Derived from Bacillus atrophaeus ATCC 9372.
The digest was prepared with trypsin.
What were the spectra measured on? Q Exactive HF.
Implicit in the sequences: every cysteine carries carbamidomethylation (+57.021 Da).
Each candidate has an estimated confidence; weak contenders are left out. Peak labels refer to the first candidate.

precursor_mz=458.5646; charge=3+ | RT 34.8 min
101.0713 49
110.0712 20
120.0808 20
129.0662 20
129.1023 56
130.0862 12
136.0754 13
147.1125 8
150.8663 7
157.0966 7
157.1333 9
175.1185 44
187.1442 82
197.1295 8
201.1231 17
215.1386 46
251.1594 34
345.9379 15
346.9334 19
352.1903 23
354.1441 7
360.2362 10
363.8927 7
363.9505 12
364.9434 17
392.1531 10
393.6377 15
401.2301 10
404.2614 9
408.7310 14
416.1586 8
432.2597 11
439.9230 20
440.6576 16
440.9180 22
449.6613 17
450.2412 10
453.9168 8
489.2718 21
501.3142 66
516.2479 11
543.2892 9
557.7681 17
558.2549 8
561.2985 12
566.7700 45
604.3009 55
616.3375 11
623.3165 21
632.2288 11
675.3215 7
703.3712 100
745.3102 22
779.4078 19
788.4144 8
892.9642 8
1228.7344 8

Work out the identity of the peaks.
175.1185 → y1
404.2614 → y3
501.3142 → y4
251.1594 → y4++
616.3375 → y5
779.4078 → y6
516.2479 → y8++
566.7700 → y9++
623.3165 → y10++
129.0662 → b2
557.7681 → y9-H2O++
558.2549 → y9-NH3++
101.0713 → a2
416.1586 → int. DHY
110.0712 → H immonium
136.0754 → Y immonium

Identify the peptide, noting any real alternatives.
GALTDHYDPTKR (prob. 99%)

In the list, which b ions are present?
b2.

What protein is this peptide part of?
Metal-dependent protease/peptidase (BATR1942_13490, A0ABM5M0E6), residues 62 to 73.